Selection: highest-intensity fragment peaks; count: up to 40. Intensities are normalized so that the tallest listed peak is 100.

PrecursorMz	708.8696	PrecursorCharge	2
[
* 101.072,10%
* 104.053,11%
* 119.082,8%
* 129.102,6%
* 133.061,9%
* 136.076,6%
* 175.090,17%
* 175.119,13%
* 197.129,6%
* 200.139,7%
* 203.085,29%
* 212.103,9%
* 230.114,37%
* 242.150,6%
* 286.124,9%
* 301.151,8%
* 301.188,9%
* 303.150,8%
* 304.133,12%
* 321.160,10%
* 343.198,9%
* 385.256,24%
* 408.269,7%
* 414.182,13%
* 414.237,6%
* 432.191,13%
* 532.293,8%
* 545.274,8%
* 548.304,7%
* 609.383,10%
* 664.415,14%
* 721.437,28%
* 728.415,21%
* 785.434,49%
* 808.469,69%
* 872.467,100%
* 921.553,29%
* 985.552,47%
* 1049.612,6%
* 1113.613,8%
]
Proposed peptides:
- MATQLSGPVM[Oxidation]PIR [0.99]
Mods: oxidation on M10 | Elemental formula: C60H105N17O18S2 | Mass error: -1.3 ppm | Matched intensity: 89% | Cleavages seen: 9 of 12 | Protein: Large ribosomal subunit protein eL13 (RPL13, P41125) | Residues: 146-158 | Protein's organism: Gallus gallus | Order taken from the database: M1-A2, P8-V9, P11-I12
Assignments:
[
* 101.072,10% (Imm-Q)
* 104.053,11% (Imm-M)
* 119.082,8% (?)
* 129.102,6% (?)
* 133.061,9% (?)
* 136.076,6% (?)
* 175.090,17% (a2)
* 175.119,13% (y1)
* 197.129,6% (int. PV)
* 200.139,7% (?)
* 203.085,29% (b2)
* 212.103,9% (int. TQ-H2O)
* 230.114,37% (int. TQ)
* 242.150,6% (int. QL)
* 286.124,9% (b3-H2O)
* 301.151,8% (int. ATQ)
* 301.188,9% (?)
* 303.150,8% (?)
* 304.133,12% (b3)
* 321.160,10% (?)
* 343.198,9% (int. TQL)
* 385.256,24% (y3)
* 408.269,7% (?)
* 414.182,13% (b4-H2O)
* 414.237,6% (int. ATQL)
* 432.191,13% (b4)
* 532.293,8% (y4)
* 545.274,8% (b5)
* 548.304,7% (y10-H2O++)
* 609.383,10% (?)
* 664.415,14% (y6-CH4SO)
* 721.437,28% (y7-CH4SO)
* 728.415,21% (y6)
* 785.434,49% (y7)
* 808.469,69% (y8-CH4SO)
* 872.467,100% (y8)
* 921.553,29% (y9-CH4SO)
* 985.552,47% (y9)
* 1049.612,6% (y10-CH4SO)
* 1113.613,8% (y10)
]

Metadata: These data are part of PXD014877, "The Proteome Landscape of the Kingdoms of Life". Sample conditions: organism: Gallus gallus; fraction: high-pH fraction 7. Proteolytic enzyme: trypsin. Instrument = Q Exactive; fragmentation = HCD.